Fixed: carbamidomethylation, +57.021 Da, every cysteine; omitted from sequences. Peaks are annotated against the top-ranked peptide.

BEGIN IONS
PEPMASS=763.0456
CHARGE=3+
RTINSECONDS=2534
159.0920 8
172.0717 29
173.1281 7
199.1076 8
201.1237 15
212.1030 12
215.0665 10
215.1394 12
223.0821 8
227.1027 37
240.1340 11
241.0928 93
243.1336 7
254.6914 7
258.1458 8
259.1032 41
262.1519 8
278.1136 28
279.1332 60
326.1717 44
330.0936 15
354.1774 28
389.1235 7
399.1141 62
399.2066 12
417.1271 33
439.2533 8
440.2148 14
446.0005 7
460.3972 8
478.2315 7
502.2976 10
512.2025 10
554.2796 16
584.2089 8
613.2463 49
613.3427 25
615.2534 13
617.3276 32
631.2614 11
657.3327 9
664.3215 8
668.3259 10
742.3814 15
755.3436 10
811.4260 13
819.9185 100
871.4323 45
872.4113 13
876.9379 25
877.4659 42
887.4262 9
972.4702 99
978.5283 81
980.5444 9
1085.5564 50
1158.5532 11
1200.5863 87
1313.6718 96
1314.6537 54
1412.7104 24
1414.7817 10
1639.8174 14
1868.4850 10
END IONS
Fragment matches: b2+ (172.0717), int(SI-CO) (173.1281), int(PE-CO) (199.1076), int(SI) (201.1237), int(NP) (212.1030), int(IT) (215.1394), int(PE) (227.1027), int(GSI-H2O) (240.1340), b3-H2O+ (241.0928), int(GSI) (258.1458), b3+ (259.1032), y2+ (262.1519), int(YN) (278.1136), int(PEV) (326.1717), b4-H2O+ (354.1774), y3+ (399.2066), int(PEVL) (439.2533), int(NPEV) (440.2148), y8-NH3++ (478.2315), int(PEVLD) (554.2796), y5+ (613.3427), y11++ (657.3327), y6+ (742.3814), y14++ (819.9185), y7+ (871.4323), y15++ (876.9379), y8+ (972.4702), y9+ (1085.5564), y10+ (1200.5863), y11+ (1313.6718)
Proposed peptide: NGSIYNPEVLDITEETLHSR [99%]
Molecular formula: C98H155N27O36 | Monoisotopic mass: 2286.1128 Da | Matched intensity: 59% | Measured neutral mass: 2286.115 Da | Residues the ladder does not order: N1-G2, I4-Y5, P7-V9, T16-L17, S19-R20

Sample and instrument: organism=Homo sapiens. Sample conditions: run type: fraction series; strain: Hep3B; material: cells; health: hepatocellular carcinoma; method: Q Exactive, data-dependent LC-MS/MS; fraction: fraction 2. Fragmented by HCD.